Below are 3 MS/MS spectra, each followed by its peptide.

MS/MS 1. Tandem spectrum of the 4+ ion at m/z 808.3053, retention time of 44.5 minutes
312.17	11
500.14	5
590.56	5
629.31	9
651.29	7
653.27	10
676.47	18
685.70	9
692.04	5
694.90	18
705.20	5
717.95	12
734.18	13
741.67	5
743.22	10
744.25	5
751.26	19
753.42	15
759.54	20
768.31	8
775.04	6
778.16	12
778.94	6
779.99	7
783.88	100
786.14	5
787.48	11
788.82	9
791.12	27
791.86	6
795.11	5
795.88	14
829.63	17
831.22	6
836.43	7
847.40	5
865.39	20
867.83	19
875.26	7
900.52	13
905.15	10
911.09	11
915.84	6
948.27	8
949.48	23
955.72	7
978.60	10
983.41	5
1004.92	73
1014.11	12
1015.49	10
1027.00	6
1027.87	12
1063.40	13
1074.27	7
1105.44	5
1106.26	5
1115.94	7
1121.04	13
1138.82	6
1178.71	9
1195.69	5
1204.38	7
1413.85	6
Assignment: VSALEEDMDDVES(ph)S(ph)EEEEEEDEKLER (0.90)
Peak annotations:
mz,ion
783.88,precursor-98^4
1004.92,y15-18^2
949.48,y14^2
751.26,b13^2
676.47,y15^3
829.63,y19^3
900.52,y14-98^2 or y7-18
1121.04,y17^2
1063.40,y16^2
1014.11,y15^2
1027.87,b17^2
717.95,y11^2
911.09,y21^3
653.27,y10^2
1015.49,y24^3
629.31,b6
1178.71,y18^2
875.26,b8
1204.38,b11
786.14,y18^3
1105.44,b10
847.40,a8
500.14,b5

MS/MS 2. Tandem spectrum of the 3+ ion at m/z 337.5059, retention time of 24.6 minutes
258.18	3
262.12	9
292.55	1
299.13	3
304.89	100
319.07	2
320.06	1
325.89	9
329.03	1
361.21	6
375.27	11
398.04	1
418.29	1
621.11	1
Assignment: KSLS(ph)PGVSR (0.95)
Peak annotations:
mz,ion
304.89,precursor-98^3
375.27,b7^2
325.89,b6^2
262.12,y2
361.21,y3
258.18,y5^2
418.29,y4

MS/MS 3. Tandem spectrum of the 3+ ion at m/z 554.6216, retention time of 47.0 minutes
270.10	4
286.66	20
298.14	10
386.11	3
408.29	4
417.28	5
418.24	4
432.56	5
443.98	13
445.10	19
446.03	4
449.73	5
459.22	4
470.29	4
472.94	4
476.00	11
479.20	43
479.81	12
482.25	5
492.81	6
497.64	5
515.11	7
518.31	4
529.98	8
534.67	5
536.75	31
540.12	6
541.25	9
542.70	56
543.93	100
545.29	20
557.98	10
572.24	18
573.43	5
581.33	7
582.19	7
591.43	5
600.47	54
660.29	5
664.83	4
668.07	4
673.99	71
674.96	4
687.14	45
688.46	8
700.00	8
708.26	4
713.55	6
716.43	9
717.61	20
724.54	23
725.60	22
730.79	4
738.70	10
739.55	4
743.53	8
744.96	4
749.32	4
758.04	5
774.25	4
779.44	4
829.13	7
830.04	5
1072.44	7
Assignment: EWFLEAAKDPSAVAK (0.98)
Peak annotations:
mz,ion
543.93,y11^2
673.99,y13^2
600.47,y12^2
687.14,y7
479.20,y10^2
536.75,b9-18^2
286.66,y6^2
445.10,b3-18
572.24,y6
443.98,y9^2
298.14,b2-18
573.43,y6 iso1
408.29,y8^2
446.03,b3-18 iso1

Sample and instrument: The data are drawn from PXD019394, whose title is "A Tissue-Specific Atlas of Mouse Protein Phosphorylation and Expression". The sample is from Mus musculus. Tissue protein extracts separated by SDS-PAGE (65 µg), gel slices digested in-gel with trypsin; phosphopeptides enriched by SCX fractionation and IMAC; LC-MS/MS on LTQ-Velos-Orbitrap. The sample: run type: fraction series; material: testis; extract: phosphopeptides, SCX-IMAC enrichment; fraction: 11. The protease here was trypsin. Precursors were fragmented using CID. Fragments were measured at unit resolution, so match them within 0.5 m/z.